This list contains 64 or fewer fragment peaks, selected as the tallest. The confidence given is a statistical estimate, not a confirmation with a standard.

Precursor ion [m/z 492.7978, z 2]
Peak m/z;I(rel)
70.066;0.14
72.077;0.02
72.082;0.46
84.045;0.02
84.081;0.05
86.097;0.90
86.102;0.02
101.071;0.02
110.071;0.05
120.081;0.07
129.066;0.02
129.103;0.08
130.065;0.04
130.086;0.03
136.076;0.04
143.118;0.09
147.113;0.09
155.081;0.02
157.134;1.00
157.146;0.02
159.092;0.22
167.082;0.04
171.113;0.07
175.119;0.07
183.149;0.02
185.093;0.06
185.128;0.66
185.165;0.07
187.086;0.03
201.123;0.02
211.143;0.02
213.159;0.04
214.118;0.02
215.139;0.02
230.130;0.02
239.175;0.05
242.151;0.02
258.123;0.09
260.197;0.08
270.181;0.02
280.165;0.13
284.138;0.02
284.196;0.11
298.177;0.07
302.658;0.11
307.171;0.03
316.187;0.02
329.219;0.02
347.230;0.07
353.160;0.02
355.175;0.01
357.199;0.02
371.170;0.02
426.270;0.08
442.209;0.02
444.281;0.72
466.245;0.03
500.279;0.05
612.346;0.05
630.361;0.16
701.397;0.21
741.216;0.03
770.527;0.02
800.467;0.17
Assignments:
y1+: 147.113
y2+: 260.197
y3+: 347.230
y4+: 444.281
y5+: 630.361
y6+: 701.397
y7+: 800.467
b2+: 185.128
b3+: 284.196
y1-H2O+: 129.103
y1-NH3+: 130.086
y3-H2O+: 329.219
y4-H2O+: 426.270
y5-H2O+: 612.346
y5-NH3++: 307.171
a2+: 157.134
internal VA-CO: 143.118
internal PS-H2O: 167.082
internal VA: 171.113
internal PS: 185.093
internal LV-CO: 185.165
internal SI: 201.123
internal LV: 213.159
internal AW-CO: 230.130
internal AW: 258.123
internal PSI-H2O: 280.165
internal WP: 284.138
internal PSI: 298.177
internal WPS-H2O: 353.160
internal AWP: 355.175
internal WPS: 371.170
internal AWPS: 442.209
imm P: 70.066
imm V: 72.082
imm K-NH3: 84.081
imm L/I: 86.097
imm W: 159.092
Proposed peptides:
1. ALVAWPSIK, probability 99%
Chemical formula: C48H77N11O11
Calculated monoisotopic mass: 983.5804 Da
Precursor error: +0.7 ppm
Explained intensity: 88%
Bond coverage: 7 of 8
Source protein: Leukotriene A 4 hydrolase (EmuJ_000972400, A0A068YFE2)
Location: 588-596
Protein's organism: Echinococcus multilocularis
Order not fixed by the main ion series: A1-L2

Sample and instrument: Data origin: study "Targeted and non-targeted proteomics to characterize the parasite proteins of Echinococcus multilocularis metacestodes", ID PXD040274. Organism: Echinococcus multilocularis. The sample: material: metacestode vesicle tissue; method: nanoLC C18, Q Exactive, data-dependent label-free. Digestion was done with trypsin. Dissociation method: HCD.